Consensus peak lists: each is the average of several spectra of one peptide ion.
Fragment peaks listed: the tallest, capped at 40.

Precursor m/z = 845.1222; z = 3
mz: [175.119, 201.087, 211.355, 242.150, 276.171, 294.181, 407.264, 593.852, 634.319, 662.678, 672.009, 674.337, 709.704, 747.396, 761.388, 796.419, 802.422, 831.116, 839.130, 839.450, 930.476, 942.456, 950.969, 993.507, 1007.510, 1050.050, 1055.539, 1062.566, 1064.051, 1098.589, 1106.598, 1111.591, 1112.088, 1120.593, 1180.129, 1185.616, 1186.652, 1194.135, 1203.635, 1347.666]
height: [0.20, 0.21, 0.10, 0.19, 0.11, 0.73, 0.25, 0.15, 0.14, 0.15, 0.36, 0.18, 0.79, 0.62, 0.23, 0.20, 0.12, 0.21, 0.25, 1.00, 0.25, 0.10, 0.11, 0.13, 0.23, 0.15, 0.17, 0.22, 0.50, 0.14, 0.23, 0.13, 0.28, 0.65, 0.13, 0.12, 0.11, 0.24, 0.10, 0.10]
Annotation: precursor-NH3(3+) 839.450; y2 294.181; b19(2+) 1120.593; b18(2+) 1064.051; b19-NH3(2+) 1112.088; y3 407.264; b20(2+) 1194.135; b17(2+) 1007.510; IQ internal 242.150; b11(2+) 674.337; b18-NH3(2+) 1055.539; y10(2+) 593.852; y20-H2O(2+) 1180.129; b19-H2O(2+) 1111.591; b20-NH3(2+) 1185.616; b16(2+) 950.969; y2-H2O 276.171; b11 1347.666; b16-NH3(2+) 942.456
Proposed sequence: RRYEGEIIQSDRPGENILLFK - very likely, 90%
Formula: C112H181N33O34
Matched intensity: 52%
Bonds covered: 6 of 20

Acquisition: The origin of the sample is Escherichia coli. The technique used to fragment the peptides was HCD.